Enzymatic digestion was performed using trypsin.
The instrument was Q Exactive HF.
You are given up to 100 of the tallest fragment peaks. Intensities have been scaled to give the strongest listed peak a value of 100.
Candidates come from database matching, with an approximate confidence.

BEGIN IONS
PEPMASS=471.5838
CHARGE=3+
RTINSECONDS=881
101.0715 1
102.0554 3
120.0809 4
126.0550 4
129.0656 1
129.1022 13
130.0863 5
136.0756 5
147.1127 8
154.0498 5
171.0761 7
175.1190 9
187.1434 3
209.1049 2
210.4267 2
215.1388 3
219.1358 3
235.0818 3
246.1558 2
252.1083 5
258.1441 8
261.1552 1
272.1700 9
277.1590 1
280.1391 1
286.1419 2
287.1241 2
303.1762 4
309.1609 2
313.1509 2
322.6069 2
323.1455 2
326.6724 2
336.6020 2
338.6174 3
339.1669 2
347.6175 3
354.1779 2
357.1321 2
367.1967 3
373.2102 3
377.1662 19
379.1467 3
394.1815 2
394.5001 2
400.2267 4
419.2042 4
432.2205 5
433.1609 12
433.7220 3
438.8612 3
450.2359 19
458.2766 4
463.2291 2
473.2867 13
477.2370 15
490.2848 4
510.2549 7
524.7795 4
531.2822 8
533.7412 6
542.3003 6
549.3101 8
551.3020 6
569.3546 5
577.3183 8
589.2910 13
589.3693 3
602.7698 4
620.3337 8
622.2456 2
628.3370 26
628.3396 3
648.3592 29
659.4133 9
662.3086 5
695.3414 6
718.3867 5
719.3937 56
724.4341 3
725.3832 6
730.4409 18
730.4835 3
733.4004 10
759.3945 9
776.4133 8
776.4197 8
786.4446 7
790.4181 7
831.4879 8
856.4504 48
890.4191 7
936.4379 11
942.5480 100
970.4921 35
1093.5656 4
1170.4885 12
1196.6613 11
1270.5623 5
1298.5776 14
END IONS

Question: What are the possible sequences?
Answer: SEIINHAASTLEK
Estimated confidence: confident, 99%
Other candidates: none found

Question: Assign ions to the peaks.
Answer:
- y7, 719.39
- y8, 856.45
- y9, 970.49
- y6, 648.36
- y9-NH3^2, 477.24
- y1-H2O, 129.10
- y11, 1196.66
- y2-H2O, 258.14
- y5, 577.32
- y1, 147.11
- y1-NH3, 130.09
- y4, 490.28
- Imm-E, 102.06
- ASTL internal, 373.21
- NHA internal, 323.15
- NHAA internal, 394.18
- b6-NH3^2, 339.17
- HAA internal, 280.14

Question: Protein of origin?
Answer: Dynamin-related GTPase (CHLRE_05g245950v5, A0A2K3DS62), residues 459 to 471.